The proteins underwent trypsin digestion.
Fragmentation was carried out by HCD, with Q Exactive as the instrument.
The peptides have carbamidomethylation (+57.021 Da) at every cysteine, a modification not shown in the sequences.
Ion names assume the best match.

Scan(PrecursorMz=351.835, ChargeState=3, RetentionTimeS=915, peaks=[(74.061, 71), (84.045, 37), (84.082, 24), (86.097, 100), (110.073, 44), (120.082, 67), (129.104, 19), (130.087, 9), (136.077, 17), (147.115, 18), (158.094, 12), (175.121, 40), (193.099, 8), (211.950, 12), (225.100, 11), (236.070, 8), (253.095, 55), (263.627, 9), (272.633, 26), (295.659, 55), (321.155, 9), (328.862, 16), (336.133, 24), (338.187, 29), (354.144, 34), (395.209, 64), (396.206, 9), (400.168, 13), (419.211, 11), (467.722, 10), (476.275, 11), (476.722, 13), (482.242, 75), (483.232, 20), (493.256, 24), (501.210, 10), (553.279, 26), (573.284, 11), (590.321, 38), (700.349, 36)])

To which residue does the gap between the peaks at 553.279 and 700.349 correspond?
The gap amounts to 147.070; the matching residue is phenylalanine (F) at residue mass 147.068.

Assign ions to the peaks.
ion	m/z
a1	74.061
imm(Q-NH3)	84.045
imm(H)	110.073
imm(F)	120.082
imm(Y)	136.077
y1-NH3	158.094
y1	175.121
b3-H2O	336.133
b3	354.144
int. DHF	400.168
y6++	419.211
y7-H2O++	467.722
y7++	476.722
b4	501.210
y4	553.279
y5	700.349

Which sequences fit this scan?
{"TDHFQYSR": "confident"}

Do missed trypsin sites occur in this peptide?
Missed sites: 0.

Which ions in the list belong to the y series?
y1, y4, y5, y6 and y7.

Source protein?
Solute carrier family 35 member E1 (SLC35E1, Q96K37), residues 389 to 396.

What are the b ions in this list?
b3 and b4.